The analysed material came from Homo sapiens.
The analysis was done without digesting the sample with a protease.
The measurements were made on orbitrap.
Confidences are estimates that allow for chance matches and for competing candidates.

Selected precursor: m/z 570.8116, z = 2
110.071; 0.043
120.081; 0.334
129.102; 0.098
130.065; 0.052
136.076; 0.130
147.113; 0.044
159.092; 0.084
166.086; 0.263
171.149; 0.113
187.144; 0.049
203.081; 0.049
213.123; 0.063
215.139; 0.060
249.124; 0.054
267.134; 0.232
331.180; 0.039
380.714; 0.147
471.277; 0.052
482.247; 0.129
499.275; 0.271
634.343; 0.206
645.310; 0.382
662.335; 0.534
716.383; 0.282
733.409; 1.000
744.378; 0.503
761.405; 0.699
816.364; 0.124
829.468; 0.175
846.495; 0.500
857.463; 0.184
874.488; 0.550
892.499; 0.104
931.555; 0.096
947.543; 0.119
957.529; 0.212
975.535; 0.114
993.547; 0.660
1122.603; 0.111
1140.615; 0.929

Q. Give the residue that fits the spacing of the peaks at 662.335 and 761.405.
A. Taking the difference yields 99.070, in agreement with valine (V), residue mass 99.068.

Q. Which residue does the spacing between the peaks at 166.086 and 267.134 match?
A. They sit 101.048 apart, and that matches threonine (T) (residue mass 101.048).

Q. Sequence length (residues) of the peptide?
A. 9 residues.

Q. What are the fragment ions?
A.
166.09,y1+ +F
267.13,y2+ +T
499.28,b4+
662.34,b5+ +Y
761.41,b6+ +V
874.49,b7+ +L
975.54,b8+ +T
249.12,y2-H2O+
482.25,b4-NH3+
645.31,b5-NH3+
744.38,b6-NH3+
857.46,b7-NH3+
957.53,b8-H2O+
471.28,a4+
634.34,a5+
733.41,a6+
846.50,a7+
947.54,a8+
1140.62,p+
187.14,internal LT-CO
215.14,internal LT
120.08,imm F
136.08,imm Y

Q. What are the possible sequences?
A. RRGEYVLTF
Est. probability: 0.99
Lower-ranked matches: none in contention

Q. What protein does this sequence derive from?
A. SH2B adapter protein 1 (SH2B1, Q9NRF2), residues 560 to 568 (other genes whose proteins hold it: 1).